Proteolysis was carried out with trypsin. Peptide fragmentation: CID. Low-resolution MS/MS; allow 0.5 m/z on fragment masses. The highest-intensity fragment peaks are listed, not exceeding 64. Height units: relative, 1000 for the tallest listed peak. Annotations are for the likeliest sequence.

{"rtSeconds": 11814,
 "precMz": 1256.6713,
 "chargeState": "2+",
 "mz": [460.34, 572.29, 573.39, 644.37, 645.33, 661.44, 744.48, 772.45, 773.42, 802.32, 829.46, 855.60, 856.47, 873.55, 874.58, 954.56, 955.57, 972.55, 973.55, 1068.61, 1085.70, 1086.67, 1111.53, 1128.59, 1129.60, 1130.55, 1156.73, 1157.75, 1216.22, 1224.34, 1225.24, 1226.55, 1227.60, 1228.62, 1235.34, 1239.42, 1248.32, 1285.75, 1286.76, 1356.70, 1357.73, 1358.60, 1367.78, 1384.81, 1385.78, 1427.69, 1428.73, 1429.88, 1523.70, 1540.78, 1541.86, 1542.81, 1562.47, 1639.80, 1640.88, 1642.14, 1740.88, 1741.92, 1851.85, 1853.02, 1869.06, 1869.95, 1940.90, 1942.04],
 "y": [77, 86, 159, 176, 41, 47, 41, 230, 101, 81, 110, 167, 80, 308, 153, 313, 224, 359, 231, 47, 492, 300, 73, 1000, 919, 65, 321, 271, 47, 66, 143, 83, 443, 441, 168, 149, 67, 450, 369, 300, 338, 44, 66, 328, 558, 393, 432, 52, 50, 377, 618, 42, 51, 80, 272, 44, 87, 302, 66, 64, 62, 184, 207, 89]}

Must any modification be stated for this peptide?
Yes, it has a TMT 6/10/11-plex tag on the N-terminus.

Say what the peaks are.
572.29 y4
802.32 y6 +MV
1128.59 y9 +PTQ
1227.60 y10 +V
1356.70 y11 +E
1427.69 y12 +A
1540.78 y13 +L
1639.80 y14 +V
1740.88 y15 +T
1869.06 y16 +Q
460.34 b2 +(+229.16)-ET
573.39 b3 +L
644.37 b4 +A
772.45 b5 +Q
873.55 b6 +T
972.55 b7 +V
1085.70 b8 +L
1156.73 b9 +A
1285.75 b10 +E
1384.81 b11 +V
1111.53 y9-NH3
1523.70 y13-NH3
1851.85 y16-NH3
855.60 b6-H2O
954.56 b7-H2O
1068.61 b8-NH3
1367.78 b11-NH3
744.48 a5
645.33 b4 M+1
773.42 b5 M+1
874.58 b6 M+1
973.55 b7 M+1
1086.67 b8 M+1
1157.75 b9 M+1
1286.76 b10 M+1
1428.73 y12 M+1
1853.02 y16-NH3 M+1

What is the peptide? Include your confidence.
(+229.16)-ETLAQTVLAEVPTQMVSYFR
Certainty: 99%
Competing matches: none in contention

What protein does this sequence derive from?
Copine-1 (Cpne1, Q8C166), residues 494 to 513.

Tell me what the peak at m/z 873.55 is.
The peak at m/z 873.55 is b6: the first 6 residues (ETLAQT), charge 1+.